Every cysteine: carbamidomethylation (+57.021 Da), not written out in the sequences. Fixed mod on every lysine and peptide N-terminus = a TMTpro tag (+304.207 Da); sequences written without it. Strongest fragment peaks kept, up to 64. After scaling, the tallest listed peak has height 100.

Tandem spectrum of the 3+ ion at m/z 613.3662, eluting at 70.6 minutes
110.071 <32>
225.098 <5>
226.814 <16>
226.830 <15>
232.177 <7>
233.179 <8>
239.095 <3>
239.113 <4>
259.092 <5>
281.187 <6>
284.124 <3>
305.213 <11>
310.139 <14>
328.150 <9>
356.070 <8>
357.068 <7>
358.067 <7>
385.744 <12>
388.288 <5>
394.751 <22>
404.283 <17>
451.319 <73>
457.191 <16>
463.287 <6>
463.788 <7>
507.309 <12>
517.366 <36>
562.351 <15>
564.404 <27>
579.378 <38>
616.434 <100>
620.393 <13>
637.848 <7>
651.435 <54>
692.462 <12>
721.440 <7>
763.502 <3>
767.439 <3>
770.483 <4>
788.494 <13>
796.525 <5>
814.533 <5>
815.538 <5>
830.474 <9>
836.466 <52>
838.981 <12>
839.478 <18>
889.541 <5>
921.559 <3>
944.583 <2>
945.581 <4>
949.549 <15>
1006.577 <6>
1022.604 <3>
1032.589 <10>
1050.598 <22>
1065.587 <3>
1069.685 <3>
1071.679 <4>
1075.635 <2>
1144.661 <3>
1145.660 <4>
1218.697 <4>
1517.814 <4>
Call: TTLTDLTHSLK
Estimated confidence: 99%
Mass error: -2.1 ppm
Cleavages seen: 9 of 10
Precursor neutral mass: 1837.077 Da
Marked peaks:
ion	m/z
y1	451.319
y3	651.435
b5	836.466
imm. H	110.071
y2	564.404
b7	1050.598
y4(2+)	394.751
b6	949.549
y4	788.494
b3	620.393
y4-H2O(2+)	385.744
b2	507.309
tag ion	305.213
b7-H2O	1032.589
b9(2+)	637.848
b4	721.440
y5	889.541
internal HS	225.098
y8	1218.697
internal TH	239.113
y4-H2O	770.483
a7	1022.604
a6	921.559

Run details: Digested with trypsin. The instrument used was Orbitrap Fusion Lumos.